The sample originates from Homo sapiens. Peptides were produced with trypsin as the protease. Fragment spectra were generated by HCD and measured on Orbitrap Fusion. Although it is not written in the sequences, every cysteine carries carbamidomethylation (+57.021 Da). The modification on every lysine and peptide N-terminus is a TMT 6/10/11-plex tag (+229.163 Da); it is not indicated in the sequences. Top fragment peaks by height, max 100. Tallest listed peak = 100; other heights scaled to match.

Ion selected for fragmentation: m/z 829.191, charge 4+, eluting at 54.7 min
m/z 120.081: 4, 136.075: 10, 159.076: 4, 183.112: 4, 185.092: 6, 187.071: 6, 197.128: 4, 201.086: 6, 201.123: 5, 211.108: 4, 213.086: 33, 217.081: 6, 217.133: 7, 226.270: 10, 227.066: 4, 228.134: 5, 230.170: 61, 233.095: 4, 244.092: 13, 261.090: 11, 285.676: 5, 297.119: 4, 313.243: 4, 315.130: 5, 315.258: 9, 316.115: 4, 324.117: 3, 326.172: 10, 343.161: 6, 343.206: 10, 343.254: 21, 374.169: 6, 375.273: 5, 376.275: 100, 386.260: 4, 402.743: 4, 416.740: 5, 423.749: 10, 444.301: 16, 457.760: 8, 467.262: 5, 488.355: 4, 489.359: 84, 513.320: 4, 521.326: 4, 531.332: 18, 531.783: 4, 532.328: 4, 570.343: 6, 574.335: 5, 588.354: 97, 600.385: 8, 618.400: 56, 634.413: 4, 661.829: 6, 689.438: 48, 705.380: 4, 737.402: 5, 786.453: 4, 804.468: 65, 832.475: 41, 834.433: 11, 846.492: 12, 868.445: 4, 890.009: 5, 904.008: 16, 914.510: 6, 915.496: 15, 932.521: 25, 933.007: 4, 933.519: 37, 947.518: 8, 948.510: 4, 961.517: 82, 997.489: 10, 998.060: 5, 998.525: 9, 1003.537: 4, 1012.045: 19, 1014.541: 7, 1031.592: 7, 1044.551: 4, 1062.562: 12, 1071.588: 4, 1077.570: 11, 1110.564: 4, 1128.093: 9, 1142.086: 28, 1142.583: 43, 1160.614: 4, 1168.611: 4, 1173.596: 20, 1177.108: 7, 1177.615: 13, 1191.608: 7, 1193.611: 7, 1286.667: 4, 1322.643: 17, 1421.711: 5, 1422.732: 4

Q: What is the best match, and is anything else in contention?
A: ITSGPFEPDLYKSEMEVQDAELK (99%)

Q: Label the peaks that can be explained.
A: {"immonium F": 120.08, "immonium Y": 136.08, "int. DA-CO": 159.08, "int. PD-CO": 185.09, "int. DA": 187.07, "int. AE": 201.09, "int. PD": 213.09, "int. SE": 217.08, "int. VQ": 228.13, "intact tag": 230.17, "int. EM-CO": 233.10, "int. QD": 244.09, "int. EM": 261.09, "int. QDA": 315.13, "a1": 315.26, "int. DAE": 316.12, "int. PDL": 326.17, "int. VQD": 343.16, "b1": 343.25, "int. PFE": 374.17, "y1": 376.28, "b2": 444.30, "y6-H2O^2+": 457.76, "y2": 489.36, "b3-H2O": 513.32, "int. YK": 521.33, "b3": 531.33, "b4-H2O": 570.34, "int. KSE": 574.34, "b4": 588.35, "y3-H2O": 600.39, "y3": 618.40, "int. LYK": 634.41, "y4": 689.44, "int. KSEM": 705.38, "int. YKSE": 737.40, "y5-H2O": 786.45, "y5": 804.47, "b6": 832.48, "int. PDLYK": 846.49, "b12^2+": 904.01, "y6-H2O": 914.51, "y6-NH3": 915.50, "y6": 932.52, "y12^2+": 933.01, "a7": 933.52, "b13^2+": 947.52, "b7": 961.52, "b14-NH3^2+": 1003.54, "b14^2+": 1012.05, "y13^2+": 1014.54, "y7": 1031.59, "y14-NH3^2+": 1062.56, "b15^2+": 1077.57, "b16^2+": 1142.09, "b16^2+ iso1": 1142.58, "y16-NH3^2+": 1168.61, "b9": 1173.60, "y16^2+": 1177.11, "y16^2+ iso1": 1177.62, "b17^2+": 1191.61, "b10": 1286.67}

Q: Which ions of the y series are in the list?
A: y1, y2, y3, y4, y5, y6, y7, y12, y13 and y16.